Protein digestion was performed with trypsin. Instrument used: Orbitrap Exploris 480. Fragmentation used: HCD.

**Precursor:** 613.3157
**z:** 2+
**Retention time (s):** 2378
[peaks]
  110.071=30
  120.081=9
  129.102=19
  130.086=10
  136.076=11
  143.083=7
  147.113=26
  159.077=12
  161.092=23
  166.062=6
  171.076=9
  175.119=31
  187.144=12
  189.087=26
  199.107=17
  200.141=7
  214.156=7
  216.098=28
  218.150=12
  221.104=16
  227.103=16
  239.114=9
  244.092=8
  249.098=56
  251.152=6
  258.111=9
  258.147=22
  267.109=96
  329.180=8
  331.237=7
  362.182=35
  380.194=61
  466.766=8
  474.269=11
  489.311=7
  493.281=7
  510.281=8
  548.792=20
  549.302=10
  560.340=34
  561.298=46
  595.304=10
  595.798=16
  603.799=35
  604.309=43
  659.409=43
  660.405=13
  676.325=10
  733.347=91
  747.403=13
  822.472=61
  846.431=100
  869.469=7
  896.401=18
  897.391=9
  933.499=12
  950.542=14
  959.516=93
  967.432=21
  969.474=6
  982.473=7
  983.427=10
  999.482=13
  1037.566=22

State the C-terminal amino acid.
Residue: arginine (R).

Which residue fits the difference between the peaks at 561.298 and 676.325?
Delta = 115.027; match: aspartate (D) (residue mass 115.027).

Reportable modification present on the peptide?
Negative.

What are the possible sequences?
* EHLLGDSAIDR (99%)

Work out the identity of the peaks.
y8	846.431
b2	267.109
y9	959.516
y7	733.347
b3	380.194
b2-H2O	249.098
y5	561.298
parent-H2O++	604.309
b3-H2O	362.182
y1	175.119
imm. H	110.071
y10++	548.792
int. SA	159.077
y4	474.269
y6	676.325
a2	239.114
b4	493.281
int. HL	251.152

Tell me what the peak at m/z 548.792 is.
m/z 548.792 is y10++: the last 10 residues (HLLGDSAIDR), charge 2+.

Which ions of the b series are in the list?
b2, b3 and b4.

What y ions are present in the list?
y1, y4, y5, y6, y7, y8, y9 and y10.